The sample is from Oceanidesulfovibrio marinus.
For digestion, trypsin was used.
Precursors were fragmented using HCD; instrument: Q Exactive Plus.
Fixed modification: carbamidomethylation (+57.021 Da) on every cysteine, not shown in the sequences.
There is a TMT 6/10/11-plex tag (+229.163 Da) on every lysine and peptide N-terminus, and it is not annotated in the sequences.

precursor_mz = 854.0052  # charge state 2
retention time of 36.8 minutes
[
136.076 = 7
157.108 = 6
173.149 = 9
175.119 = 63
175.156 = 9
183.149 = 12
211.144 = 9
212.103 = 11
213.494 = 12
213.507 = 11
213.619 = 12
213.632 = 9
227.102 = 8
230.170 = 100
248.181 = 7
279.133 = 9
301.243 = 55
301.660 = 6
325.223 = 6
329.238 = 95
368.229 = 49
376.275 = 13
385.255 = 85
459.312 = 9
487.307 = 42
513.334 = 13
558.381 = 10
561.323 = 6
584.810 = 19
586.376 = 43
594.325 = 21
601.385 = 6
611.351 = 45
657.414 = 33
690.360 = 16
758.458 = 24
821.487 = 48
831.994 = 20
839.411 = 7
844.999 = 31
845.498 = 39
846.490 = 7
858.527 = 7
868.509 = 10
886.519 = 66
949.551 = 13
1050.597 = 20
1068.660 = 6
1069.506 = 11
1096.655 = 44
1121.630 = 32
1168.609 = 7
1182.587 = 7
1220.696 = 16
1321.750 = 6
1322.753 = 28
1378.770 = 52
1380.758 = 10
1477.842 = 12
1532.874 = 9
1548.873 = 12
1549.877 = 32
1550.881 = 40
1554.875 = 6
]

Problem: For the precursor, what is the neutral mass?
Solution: 1705.996 Da, which is the difference m/z − 1.00728 multiplied by 2.

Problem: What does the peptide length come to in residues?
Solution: Residues: 14.

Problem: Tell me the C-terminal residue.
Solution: That is arginine (R).

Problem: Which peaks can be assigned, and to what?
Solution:
175.119 → y1 +R
385.255 → y3 +PI
611.351 → y5 +PE
821.487 → y7 +PI
949.551 → y8 +Q
1050.597 → y9 +T
1121.630 → y10 +A
561.323 → y10^2
1220.696 → y11 +V
1321.750 → y12 +T
1378.770 → y13 +G
329.238 → b1 +V
487.307 → b3 +GT
586.376 → b4 +V
657.414 → b5 +A
758.458 → b6 +T
886.519 → b7 +Q
1096.655 → b9 +PI
1322.753 → b11 +PE
1532.874 → b13 +PI
157.108 → y1-H2O
368.229 → y3-NH3
594.325 → y5-NH3
868.509 → b7-H2O
301.243 → a1
459.312 → a3
558.381 → a4
858.527 → a7
1068.660 → a9
844.999 → prec-H2O^2
845.498 → prec-NH3^2
183.149 → int(PI-CO)
211.144 → int(PI)
227.102 → int(PE)
230.170 → whole tag

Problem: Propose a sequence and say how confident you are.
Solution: VGTVATQPIPEPIR [99%]

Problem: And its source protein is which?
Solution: BMP family ABC transporter substrate-binding protein (E8L03_18100, A0ABX6NJ83), residues 157 to 170 (shared; other genes: 1).

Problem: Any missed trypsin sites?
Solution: No.

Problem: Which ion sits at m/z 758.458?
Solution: The ion b6 accounts for m/z 758.458: the first 6 residues (VGTVAT), charge 1+.